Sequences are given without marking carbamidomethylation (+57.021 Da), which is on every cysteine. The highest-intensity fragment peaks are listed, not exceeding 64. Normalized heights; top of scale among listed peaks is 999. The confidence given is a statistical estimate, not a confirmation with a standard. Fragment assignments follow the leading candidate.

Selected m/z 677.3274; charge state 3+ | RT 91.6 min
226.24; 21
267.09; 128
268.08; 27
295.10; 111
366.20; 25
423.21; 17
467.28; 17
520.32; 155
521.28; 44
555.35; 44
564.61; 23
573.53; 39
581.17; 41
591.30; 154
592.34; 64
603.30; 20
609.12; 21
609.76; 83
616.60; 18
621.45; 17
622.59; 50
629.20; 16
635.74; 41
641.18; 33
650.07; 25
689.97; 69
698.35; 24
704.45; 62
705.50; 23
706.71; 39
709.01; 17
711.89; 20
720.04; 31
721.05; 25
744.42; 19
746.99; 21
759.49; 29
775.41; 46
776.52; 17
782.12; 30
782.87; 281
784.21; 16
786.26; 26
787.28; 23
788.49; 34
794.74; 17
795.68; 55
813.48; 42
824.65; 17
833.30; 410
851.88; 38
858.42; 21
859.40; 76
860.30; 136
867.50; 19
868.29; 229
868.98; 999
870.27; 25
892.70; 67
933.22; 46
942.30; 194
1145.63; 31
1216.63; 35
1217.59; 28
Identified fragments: 833.30 (y14²⁺) | 782.87 (y13²⁺) | 868.29 (y15²⁺ or b15²⁺) | 942.30 (y16²⁺ or b16²⁺) | 520.32 (y4) | 591.30 (y5) | 267.09 (a2) | 295.10 (y2 or b2) | 609.76 (y11²⁺) | 592.34 (y5 iso1) | 704.45 (y6) | 775.41 (y7) | 521.28 (y4 iso1) | 366.20 (b3) | 870.27 (b7) | 705.50 (y6 iso1) | 776.52 (y7 iso1) | 467.28 (b4) | 423.21 (y3)
First choice: FFATWCGPCKAIAPKFE
Reliability: 99%
Competing matches: none
Formula: C96H136N22O23S2
Precursor mass error: +0.7 ppm
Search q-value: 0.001
Protein: Thioredoxin-1 (trx1, O14463)
Residues: 25-41
Observed mass: 2028.960 Da
Specificity: one end was not made by the enzyme
Residues the ladder does not order: F1-A3, W5-C6, P8-K10, K15-E17

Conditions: Sample source (organism): Schizosaccharomyces pombe OY26. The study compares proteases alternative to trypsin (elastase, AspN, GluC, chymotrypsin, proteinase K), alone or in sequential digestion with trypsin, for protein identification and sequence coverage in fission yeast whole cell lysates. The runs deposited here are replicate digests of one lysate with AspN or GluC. Proteins were proteolysed with Glu-C. Note that the data were acquired on LTQ Orbitrap Elite with CID fragmentation. Fragment tolerance: 0.5 m/z.